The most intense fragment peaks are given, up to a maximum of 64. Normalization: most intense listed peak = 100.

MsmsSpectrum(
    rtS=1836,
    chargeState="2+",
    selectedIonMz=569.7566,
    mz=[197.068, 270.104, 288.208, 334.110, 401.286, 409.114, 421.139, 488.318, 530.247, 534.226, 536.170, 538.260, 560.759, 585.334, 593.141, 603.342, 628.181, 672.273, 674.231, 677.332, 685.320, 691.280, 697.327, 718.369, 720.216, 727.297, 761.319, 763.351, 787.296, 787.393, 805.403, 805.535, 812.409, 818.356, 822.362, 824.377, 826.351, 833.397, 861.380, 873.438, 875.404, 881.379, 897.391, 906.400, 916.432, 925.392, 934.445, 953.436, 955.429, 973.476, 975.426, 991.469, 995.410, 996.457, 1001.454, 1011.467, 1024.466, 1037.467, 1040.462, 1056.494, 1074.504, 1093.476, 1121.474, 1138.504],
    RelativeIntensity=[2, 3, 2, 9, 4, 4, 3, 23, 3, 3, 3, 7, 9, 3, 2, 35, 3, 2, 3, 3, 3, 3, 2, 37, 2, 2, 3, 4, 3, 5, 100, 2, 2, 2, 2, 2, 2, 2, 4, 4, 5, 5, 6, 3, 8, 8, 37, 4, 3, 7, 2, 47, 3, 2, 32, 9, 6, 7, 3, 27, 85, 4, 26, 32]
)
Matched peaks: 288.208 -> y2 +LR, 401.286 -> y3 +I, 488.318 -> y4 +S, 603.342 -> y5 +D, 718.369 -> y6 +D, 805.403 -> y7 +S, 934.445 -> y8 +E, 991.469 -> y9 +G, 334.110 -> b3 +M(ox)GE, 421.139 -> b4 +S, 536.170 -> b5 +D, 585.334 -> y5-H2O, 787.393 -> y7-H2O, 916.432 -> y8-H2O, 720.216 -> b7-H2O, 560.759 -> parent-H2O²⁺, 1138.504 -> parent
Candidates:
1) M(ox)GESDDSILR - 99%
Mods: oxidation on M1 | Elemental formula: C44H75N13O20S | Calculated mass: 1137.4972 Da | Mass error: +1.3 ppm | Explained intensity: 52% | Bond coverage: 8 of 9 | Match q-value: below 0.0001 | Species: Homo sapiens | Observed mass: 1137.499 Da | Residues whose order the peaks leave open: L9-R10

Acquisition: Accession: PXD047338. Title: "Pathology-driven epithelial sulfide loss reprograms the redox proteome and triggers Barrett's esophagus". The biological material was derived from Homo sapiens. Experimental condition: material: esophageal biopsy. Digestion: trypsin. Recorded on timsTOF Pro 2.